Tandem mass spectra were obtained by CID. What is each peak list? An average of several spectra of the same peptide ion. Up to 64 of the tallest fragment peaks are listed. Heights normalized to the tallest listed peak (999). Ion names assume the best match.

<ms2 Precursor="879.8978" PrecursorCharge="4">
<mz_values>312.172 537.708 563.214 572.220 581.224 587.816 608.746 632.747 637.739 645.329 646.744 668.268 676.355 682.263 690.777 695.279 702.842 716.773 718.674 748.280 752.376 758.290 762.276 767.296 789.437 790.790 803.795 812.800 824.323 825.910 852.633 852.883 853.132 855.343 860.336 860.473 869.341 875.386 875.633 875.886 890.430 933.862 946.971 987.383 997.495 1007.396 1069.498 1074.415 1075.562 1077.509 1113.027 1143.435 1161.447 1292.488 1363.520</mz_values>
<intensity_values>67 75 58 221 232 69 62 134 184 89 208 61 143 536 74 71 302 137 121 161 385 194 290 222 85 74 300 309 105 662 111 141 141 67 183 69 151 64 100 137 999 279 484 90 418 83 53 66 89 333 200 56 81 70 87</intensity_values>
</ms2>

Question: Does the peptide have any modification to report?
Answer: Yes. Modification entry: carbamidomethylation on C13.

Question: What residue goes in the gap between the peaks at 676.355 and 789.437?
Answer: Difference 113.082, in line with leucine or isoleucine (L/I) (residue mass 113.084).

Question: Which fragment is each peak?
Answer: 312.17 [y2], 676.36 [y5], 789.44 [y6], 860.47 [y7], 1075.56 [y9], 587.82 [y10^2], 645.33 [y11^2], 702.84 [y12^2], 752.38 [y13^2], 825.91 [y14^2], 890.43 [y15^2], 946.97 [y16^2], 997.50 [y17^2], 1077.51 [y18^2], 718.67 [y18^3], 1113.03 [y19^2], 695.28 [b6], 824.32 [b7], 987.38 [b8], 1074.42 [b9], 537.71 [b9^2], 1161.45 [b10], 581.22 [b10^2], 1292.49 [b11], 646.74 [b11^2], 1363.52 [b12], 682.26 [b12^2], 762.28 [b13^2], 812.80 [b14^2], 869.34 [b15^2], 933.86 [b16^2], 1007.40 [b17^2], 1143.44 [b10-18], 572.22 [b10-18^2], 637.74 [b11-18^2], 803.80 [b14-18^2], 860.34 [b15-18^2], 875.39 [precursor-18^4], 875.63 [precursor-17^4], 875.89 [precursor-17^4 M+1]

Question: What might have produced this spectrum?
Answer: {"ADSFHHEYSSMAC[Carbamidomethyl]TIEFVDDVQSAINHIHR": "near certain, 99%"}